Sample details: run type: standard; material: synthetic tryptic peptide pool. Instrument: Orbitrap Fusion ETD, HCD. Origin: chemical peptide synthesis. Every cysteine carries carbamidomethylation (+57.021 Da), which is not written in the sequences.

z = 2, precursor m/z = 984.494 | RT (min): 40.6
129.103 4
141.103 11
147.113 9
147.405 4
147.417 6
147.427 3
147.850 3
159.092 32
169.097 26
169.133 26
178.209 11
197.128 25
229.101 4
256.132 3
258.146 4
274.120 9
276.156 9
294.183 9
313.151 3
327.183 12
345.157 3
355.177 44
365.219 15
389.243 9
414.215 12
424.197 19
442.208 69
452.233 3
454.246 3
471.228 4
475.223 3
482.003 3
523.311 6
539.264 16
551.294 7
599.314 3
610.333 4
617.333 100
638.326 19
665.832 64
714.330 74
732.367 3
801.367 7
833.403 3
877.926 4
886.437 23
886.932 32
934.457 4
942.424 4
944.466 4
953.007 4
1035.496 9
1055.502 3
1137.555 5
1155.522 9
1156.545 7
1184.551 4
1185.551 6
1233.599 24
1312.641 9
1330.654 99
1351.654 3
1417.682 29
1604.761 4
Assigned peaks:
617.333 → y5
1330.654 → y12
714.330 → y6-H2O
442.208 → internal PAWS
665.832 → y12 2+
355.177 → internal PAW
886.932 → y16 2+ iso1
159.092 → imm(W)
1417.682 → y13
169.097 → internal PA
169.133 → a2
197.128 → b2
1233.599 → y11
886.437 → y16 2+
638.326 → b6
539.264 → internal PAWSP
365.219 → b4
141.103 → internal PA-CO
389.243 → y3
294.183 → b3
1035.496 → y9
274.120 → internal WS
147.113 → y1
276.156 → y2
1312.641 → y12-H2O
551.294 → b5
523.311 → a5
471.228 → internal PMLE
610.333 → a6
258.146 → y2-H2O
877.926 → y16-NH3 2+
129.103 → y1-H2O
934.457 → y8
229.101 → internal PM
599.314 → y5-H2O
454.246 → internal VPAW
345.157 → internal AWS
732.367 → y6
833.403 → y7
1351.654 → b13
Peptide candidates:
  PVPAWSPPTTTTDPMLEK (0.99)
Chemical formula: C89H138N20O28S
Matched intensity: 86%
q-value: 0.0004
Neutral mass: 1966.973 Da
Cleavage: one end was not made by the enzyme
Order not fixed by the main ion series: P1-V2, P8-T9, P14-M15